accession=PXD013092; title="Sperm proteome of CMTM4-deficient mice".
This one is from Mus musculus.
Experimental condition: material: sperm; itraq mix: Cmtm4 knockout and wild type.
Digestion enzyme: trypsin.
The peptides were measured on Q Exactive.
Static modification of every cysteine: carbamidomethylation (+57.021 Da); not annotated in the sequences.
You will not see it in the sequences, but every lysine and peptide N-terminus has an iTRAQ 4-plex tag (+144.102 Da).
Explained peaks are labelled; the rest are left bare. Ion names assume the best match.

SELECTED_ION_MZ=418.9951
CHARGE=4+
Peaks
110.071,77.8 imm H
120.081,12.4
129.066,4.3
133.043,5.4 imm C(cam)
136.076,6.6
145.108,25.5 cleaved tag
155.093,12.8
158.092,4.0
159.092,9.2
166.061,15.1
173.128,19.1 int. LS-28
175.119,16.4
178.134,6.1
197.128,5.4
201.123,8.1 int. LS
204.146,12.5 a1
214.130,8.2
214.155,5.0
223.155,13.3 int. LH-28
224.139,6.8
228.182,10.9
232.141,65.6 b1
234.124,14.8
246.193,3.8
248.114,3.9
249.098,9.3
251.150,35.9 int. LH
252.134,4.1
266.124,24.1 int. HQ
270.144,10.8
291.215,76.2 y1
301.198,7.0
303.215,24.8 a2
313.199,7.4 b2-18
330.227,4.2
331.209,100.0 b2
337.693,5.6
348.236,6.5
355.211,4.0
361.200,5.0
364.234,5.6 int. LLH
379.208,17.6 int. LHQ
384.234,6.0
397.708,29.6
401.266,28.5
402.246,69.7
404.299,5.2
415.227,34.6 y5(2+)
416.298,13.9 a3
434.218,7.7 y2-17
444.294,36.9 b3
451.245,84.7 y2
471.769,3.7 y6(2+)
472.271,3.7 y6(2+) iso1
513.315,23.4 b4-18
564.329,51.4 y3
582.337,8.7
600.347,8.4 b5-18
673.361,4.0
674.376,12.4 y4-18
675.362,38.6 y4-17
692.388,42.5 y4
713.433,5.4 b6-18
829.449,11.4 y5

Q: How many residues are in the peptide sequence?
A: Residue count: 12.

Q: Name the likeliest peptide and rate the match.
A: SVLSSLLHQICK
Assignment confidence: 99%
Lower-ranked matches: none

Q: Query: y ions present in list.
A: y1, y2, y3, y4, y5 and y6.

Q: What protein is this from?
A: Maestro heat-like repeat-containing protein family member 2B (Mroh2b, Q7M6Y6), residues 271 to 282.

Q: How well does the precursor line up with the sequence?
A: Error -4.3 ppm vs. calculated m/z 418.9969.